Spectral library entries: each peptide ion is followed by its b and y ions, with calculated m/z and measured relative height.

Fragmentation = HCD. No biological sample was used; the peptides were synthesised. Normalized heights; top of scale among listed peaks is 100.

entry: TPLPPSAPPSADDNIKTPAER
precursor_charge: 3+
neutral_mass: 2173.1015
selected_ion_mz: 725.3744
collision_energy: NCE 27
x: [175.119,199.108,312.192,351.201,409.245,464.764,472.251,522.278,573.299,664.366,701.394,707.352,755.878,791.397,834.913,883.439,931.966,988.508,1510.750]
h: [6,21,27,3,12,6,15,12,15,9,18,6,67,9,9,52,100,6,3]
ion: ["y_1","b_2","b_3","y_6++","b_4","y_8++","y_4","y_9++","y_5","b_7","y_6","y_13++","y_14++","y_15++","y_16++","y_17++","y_18++","y_19++","y_14"]

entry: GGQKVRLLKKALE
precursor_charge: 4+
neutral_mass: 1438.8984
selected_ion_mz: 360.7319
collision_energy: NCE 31
x: [115.050,148.060,243.109,261.145,313.690,324.218,351.231,357.241,370.232,393.928,399.940,426.774,431.622,460.277,461.633,470.272,490.822,535.358,554.869,588.372,590.388,599.406,626.373,739.457,852.541,980.636]
h: [37,100,7,11,30,6,9,6,24,32,9,11,56,15,11,4,24,15,15,9,39,21,5,2,10,5]
ion: ["b_2","y_1","b_3","y_2","b_6++","y_8+++","y_6++","y_9+++","b_7++","b_11+++","y_10+++","b_8++","b_12+++","y_4","y_12+++","b_5","b_9++","y_9++","b_10++","y_5","b_11++","y_10++","b_6","b_7","b_8","b_9"]

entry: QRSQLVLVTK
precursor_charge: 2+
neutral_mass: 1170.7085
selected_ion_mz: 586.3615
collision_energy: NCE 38
x: [147.113,248.160,285.167,307.174,347.229,356.709,413.251,460.313,500.258,559.381,613.342,712.410,825.494,924.562,1025.610]
h: [53,62,4,9,13,9,4,7,23,3,67,100,97,28,3]
ion: ["y_1","y_2","b_2","b_5++","y_3","b_6++","b_7++","y_4","b_4","y_5","b_5","b_6","b_7","b_8","b_9"]

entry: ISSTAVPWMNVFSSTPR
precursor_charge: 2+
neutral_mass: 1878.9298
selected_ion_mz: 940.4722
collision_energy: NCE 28
x: [201.123,373.219,460.240,547.283,559.309,661.322,694.352,793.420,907.463,1038.504,1224.583,1321.636,1420.693,1491.741]
h: [2,2,14,3,14,14,4,1,4,4,2,100,6,2]
ion: ["b_2","y_3","b_5","y_5","b_6","y_11++","y_6","y_7","y_8","y_9","y_10","y_11","b_13","y_13"]

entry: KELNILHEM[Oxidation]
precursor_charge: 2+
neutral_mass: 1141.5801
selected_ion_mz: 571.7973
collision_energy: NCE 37
x: [166.053,258.145,295.096,371.229,386.687,424.753,432.155,485.272,489.274,545.239,598.356,658.323,711.440,772.366,848.499,885.450,977.541,1014.492]
h: [48,20,17,18,5,20,100,8,8,28,30,8,40,27,13,13,2,7]
ion: ["y_1","b_2","y_2","b_3","y_6++","b_7++","y_3","b_4","b_8++","y_4","b_5","y_5","b_6","y_6","b_7","y_7","b_8","y_8"]

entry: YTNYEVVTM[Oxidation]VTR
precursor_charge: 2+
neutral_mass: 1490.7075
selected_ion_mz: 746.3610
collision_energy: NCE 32
x: [175.119,265.118,276.167,375.235,379.161,522.270,542.225,557.284,623.318,671.267,722.387,770.336,821.455,950.498,1113.561,1227.604,1328.651]
h: [14,35,15,12,45,13,11,2,65,7,100,3,92,87,42,30,4]
ion: ["y_1","b_2","y_2","y_3","b_3","y_4","b_4","y_9++","y_5","b_5","y_6","b_6","y_7","y_8","y_9","y_10","y_11"]

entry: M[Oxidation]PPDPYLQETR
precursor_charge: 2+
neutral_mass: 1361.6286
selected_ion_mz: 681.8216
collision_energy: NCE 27
x: [175.119,245.095,276.167,342.148,405.209,453.738,457.175,511.251,533.268,559.777,608.304,646.352,717.291,809.415,830.375,906.468,1021.495,1087.476,1118.548,1215.600]
h: [3,22,14,5,6,34,30,5,11,57,59,10,2,5,2,100,17,2,85,11]
ion: ["y_1","b_2","y_2","b_3","y_3","y_7++","b_4","y_8++","y_4","y_9++","y_10++","y_5","b_6","y_6","b_7","y_7","y_8","b_9","y_9","y_10"]

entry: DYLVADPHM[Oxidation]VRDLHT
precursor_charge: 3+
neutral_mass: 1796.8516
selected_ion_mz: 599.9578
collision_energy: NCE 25
x: [120.066,257.124,279.098,370.208,392.182,491.250,512.753,561.280,562.287,618.793,641.337,654.312,677.314,703.846,740.405,760.388,887.440,1121.552]
h: [1,5,83,6,57,12,4,100,13,18,1,93,1,93,1,57,1,1]
ion: ["y_1","y_2","b_2","y_3","b_3","b_4","y_8++","y_9++","b_5","y_10++","y_5","y_11++","b_6","y_12++","y_6","y_13++","y_7","y_9"]

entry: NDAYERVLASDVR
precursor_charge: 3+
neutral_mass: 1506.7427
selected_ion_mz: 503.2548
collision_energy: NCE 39
x: [175.119,230.077,274.187,301.114,389.214,458.272,476.246,522.793,547.283,604.325,639.844,660.367,697.357,759.436]
h: [15,11,100,3,2,3,5,5,10,8,6,4,2,2]
ion: ["y_1","b_2","y_2","b_3","y_3","y_8++","y_4","y_9++","y_5","y_10++","y_11++","y_6","y_12++","y_7"]

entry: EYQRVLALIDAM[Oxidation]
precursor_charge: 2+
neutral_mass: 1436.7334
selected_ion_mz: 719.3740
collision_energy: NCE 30
x: [166.053,237.090,352.117,430.735,465.201,487.277,577.273,578.285,649.323,676.341,789.425,860.462,861.475,973.547,1086.631,1201.658,1272.695]
h: [100,62,43,7,19,7,4,6,5,9,25,35,14,66,56,52,20]
ion: ["y_1","y_2","y_3","b_7++","y_4","b_8++","b_4","y_5","y_6","b_5","b_6","b_7","y_8","b_8","b_9","b_10","b_11"]

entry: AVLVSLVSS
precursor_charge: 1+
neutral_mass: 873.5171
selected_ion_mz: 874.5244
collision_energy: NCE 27
x: [284.197,383.265,470.297,492.266,583.381,682.450,769.482]
h: [24,28,28,10,90,100,26]
ion: ["b_3","b_4","b_5","y_5","b_6","b_7","b_8"]

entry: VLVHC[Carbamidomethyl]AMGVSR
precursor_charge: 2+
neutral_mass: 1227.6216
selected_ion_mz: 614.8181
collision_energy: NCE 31
x: [175.119,213.160,262.151,312.228,418.241,449.287,459.208,508.742,549.281,565.284,609.318,620.318,680.355,780.349,811.395,868.417,917.408,967.485,1016.476,1129.561]
h: [5,36,4,2,7,7,100,36,9,14,4,27,2,71,2,1,47,2,19,1]
ion: ["y_1","b_2","y_2","b_3","y_4","b_4","y_8++","y_9++","y_5","y_10++","b_5","y_6","b_6","y_7","b_7","b_8","y_8","b_9","y_9","y_10"]